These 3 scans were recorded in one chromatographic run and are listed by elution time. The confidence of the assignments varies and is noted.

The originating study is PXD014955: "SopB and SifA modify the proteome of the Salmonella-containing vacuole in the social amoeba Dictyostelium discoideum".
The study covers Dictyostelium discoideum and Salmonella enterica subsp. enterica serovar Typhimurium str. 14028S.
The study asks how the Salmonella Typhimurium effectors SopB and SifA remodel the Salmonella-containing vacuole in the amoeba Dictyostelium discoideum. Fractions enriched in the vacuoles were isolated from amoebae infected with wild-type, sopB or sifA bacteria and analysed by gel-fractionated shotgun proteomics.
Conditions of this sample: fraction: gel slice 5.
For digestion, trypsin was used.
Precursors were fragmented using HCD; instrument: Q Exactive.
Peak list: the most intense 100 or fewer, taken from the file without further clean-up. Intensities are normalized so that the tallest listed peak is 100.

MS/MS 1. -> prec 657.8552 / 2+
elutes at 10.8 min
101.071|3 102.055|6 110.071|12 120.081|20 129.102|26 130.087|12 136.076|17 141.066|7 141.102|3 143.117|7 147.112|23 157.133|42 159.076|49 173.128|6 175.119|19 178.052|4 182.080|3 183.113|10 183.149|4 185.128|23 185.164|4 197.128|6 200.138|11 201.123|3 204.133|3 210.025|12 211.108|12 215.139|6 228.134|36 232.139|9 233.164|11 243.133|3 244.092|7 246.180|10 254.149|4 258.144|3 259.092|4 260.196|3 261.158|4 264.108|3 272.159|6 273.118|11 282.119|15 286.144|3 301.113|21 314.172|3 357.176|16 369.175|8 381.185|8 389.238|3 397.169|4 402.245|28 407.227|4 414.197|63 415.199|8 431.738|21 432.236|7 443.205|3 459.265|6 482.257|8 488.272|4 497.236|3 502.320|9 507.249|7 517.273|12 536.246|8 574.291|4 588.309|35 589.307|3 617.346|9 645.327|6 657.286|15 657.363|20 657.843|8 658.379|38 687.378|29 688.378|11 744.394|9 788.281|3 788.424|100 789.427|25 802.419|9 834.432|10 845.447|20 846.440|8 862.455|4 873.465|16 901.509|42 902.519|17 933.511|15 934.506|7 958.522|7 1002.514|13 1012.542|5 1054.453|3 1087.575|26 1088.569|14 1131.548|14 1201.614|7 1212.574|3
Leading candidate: INE[+57.0215]ITVADVQR (0.75); alternatively none of these (0.25)
Fragment annotation:
mz,ion
101.071,immonium Q
175.119,y1
200.138,a2
211.108,b2-NH3
228.134,b2
254.149,int TVA-H2O
272.159,int TVA
286.144,y5-NH3(2+)
397.169,b3-NH3
402.245,y3
414.197,b3
415.199,b3 iso1
517.273,y4
588.309,y5
687.378,y6
688.378,y6 iso1
788.424,y7
789.427,y7 iso1
901.509,y8
902.519,y8 iso1
1087.575,y9
1201.614,y10

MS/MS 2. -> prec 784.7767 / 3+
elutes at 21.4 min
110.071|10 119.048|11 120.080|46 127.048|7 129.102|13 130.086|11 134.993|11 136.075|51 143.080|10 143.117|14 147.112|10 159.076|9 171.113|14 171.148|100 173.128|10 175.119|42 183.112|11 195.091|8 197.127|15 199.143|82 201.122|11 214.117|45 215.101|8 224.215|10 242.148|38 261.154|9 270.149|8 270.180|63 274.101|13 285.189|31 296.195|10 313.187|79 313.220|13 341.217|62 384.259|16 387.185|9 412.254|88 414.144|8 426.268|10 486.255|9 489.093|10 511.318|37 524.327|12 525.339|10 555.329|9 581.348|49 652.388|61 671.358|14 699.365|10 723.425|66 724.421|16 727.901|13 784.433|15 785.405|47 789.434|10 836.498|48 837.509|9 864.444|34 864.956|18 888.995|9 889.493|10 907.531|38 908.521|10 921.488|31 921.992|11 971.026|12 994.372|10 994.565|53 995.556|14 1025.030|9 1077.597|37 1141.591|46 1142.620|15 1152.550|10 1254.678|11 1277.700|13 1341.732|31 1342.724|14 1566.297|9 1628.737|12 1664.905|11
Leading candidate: VVAAAVLSGELSLM[+15.9949]SALAAGHLVR with an M+1 precursor (0.99)
Share of listed intensity explained: 67%
Order taken from the database: S8-E10, H21-V23
Fragment annotation:
mz,ion
110.071,immonium H
143.080,int AA
143.117,int VA-CO
159.076,int SA
171.113,int VA
171.148,a2
173.128,int LS-CO
175.119,y1
183.112,int LS-H2O
199.143,b2
201.122,int LS
214.117,int AAA
242.148,int VAA
270.180,b3
274.101,int SGE
313.187,int VAAA
313.220,a4
341.217,b4
384.259,a5
387.185,int LSGE
412.254,b5
511.318,b6
524.327,y4
581.348,y5
652.388,y6
671.358,y13(2+)
723.425,y7
727.901,y14(2+)
784.433,parent(3+)
836.498,y8
837.509,y8 iso1
864.444,y17(2+)
907.531,y9
994.565,y10
1141.591,y11
1254.678,y12
1341.732,y13
1342.724,y13 iso1

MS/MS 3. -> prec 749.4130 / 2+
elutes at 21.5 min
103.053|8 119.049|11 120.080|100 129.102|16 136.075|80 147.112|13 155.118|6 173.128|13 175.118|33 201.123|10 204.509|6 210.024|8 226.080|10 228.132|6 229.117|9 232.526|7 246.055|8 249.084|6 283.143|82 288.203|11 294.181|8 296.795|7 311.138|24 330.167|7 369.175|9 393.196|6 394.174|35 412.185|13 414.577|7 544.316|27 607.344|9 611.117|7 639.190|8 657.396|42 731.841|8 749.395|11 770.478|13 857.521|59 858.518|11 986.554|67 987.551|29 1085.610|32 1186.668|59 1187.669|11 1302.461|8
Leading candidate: FYTVESLLQQIR with an M+1 precursor (0.99)
Share of listed intensity explained: 79%
Order taken from the database: F1-Y2
Fragment annotation:
mz,ion
120.080,immonium F
136.075,immonium Y
173.128,int TV-CO
175.118,y1
201.123,int TV
229.117,int VE
283.143,a2
288.203,y2
311.138,b2
394.174,b3-H2O
412.185,b3
544.316,y4
657.396,y5
770.478,y6
857.521,y7
858.518,y7 iso1
986.554,y8
987.551,y8 iso1
1085.610,y9
1186.668,y10
1187.669,y10 iso1